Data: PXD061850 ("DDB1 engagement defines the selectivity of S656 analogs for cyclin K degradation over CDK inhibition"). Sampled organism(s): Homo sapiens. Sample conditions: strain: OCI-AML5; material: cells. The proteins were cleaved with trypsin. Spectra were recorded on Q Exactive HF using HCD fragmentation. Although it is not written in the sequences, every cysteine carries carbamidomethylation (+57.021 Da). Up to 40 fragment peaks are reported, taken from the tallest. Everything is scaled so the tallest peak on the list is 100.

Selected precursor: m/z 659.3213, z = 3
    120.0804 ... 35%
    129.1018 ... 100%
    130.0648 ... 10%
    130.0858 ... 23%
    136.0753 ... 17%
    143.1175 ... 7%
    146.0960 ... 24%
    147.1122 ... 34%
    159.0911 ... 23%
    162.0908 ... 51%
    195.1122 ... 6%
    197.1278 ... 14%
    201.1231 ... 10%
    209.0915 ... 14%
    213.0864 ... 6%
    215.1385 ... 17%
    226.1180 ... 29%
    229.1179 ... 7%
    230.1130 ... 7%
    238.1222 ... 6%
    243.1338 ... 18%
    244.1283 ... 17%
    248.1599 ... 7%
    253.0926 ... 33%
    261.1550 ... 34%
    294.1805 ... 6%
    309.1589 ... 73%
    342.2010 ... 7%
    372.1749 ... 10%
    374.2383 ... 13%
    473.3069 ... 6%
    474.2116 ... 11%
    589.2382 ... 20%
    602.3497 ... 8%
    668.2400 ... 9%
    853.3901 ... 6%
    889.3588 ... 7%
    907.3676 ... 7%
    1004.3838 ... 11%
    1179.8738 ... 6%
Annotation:
* 147.1122 = y1 +K
* 261.1550 = y2 +N
* 374.2383 = y3 +L
* 473.3069 = y4 +V
* 602.3497 = y5 +E
* 474.2116 = b3 +[Delta:H(2)C(2)]-FYH
* 589.2382 = b4 +D
* 889.3588 = b6 +WN
* 1004.3838 = b7 +D
* 129.1018 = y1-H2O
* 130.0858 = y1-NH3
* 244.1283 = y2-NH3
* 146.0960 = a1
* 309.1589 = a2
* 201.1231 = EV-CO internal
* 215.1385 = EI-CO internal
* 229.1179 = EV internal
* 243.1338 = EI internal
* 253.0926 = HD internal
* 342.2010 = IEV internal
* 372.1749 = EIE internal
* 120.0804 = imm. F
* 136.0753 = imm. Y
* 159.0911 = imm. W
Interpretation: [Delta:H(2)C(2)]-FYHDWNDKEIEVLNK
P(correct): 85%
Not ruled out: other (confidence 15%)
Mass error: -2.8 ppm
Intensity explained: 74%
Cleavages seen: 9 of 14
Taxon: Homo sapiens
Residues whose order the peaks leave open: F1-H3, W5-N6, K8-I10